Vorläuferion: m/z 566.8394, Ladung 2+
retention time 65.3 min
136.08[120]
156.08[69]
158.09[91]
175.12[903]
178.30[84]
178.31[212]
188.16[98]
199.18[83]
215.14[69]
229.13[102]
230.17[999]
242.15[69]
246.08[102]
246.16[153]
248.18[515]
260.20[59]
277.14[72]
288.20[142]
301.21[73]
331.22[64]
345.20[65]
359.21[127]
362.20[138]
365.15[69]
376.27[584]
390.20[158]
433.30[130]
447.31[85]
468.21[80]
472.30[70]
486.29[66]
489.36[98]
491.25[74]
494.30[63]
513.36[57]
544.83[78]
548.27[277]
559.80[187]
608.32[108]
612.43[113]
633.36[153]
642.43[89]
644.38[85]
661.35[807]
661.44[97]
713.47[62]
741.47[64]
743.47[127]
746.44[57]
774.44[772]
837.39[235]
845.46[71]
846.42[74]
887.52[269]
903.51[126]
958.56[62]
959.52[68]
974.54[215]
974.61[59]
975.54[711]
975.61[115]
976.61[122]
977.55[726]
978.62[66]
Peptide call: (+229.16)-C(+57.02)TGLLLAR
Reliability: very high
PTMs: a TMT 6/10/11-plex tag on the N-terminus and carbamidomethylation on C1
Elemental formula: C46[13C]4H90N13[15N]O13S
Error: +0.5 ppm
Matched intensity: 44%
Cleavages seen: 7 of 7
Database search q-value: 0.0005
Protein match: Large ribosomal subunit protein uL18 (Rpl5, P47962)
Species: Mus musculus
Order not shown by the fragments: none
Labelled peaks: 158.09 (y1-NH3); 175.12 (y1); 229.13 (y2-NH3); 230.17 (tag ion); 246.16 (y2); 362.20 (a1); 390.20 (b1); 491.25 (b2); 548.27 (b3); 633.36 (a4); 642.43 (y6); 661.35 (b4); 743.47 (y7); 746.44 (a5); 774.44 (b5); 887.52 (b6); 958.56 (b7)

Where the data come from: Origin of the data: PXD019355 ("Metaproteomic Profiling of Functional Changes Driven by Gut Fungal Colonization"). The sample material stems from Mus musculus. Recorded for this sample: material: jejunal tissue. Digestion: trypsin. Instrument: Orbitrap Fusion Lumos (fragmentation by HCD).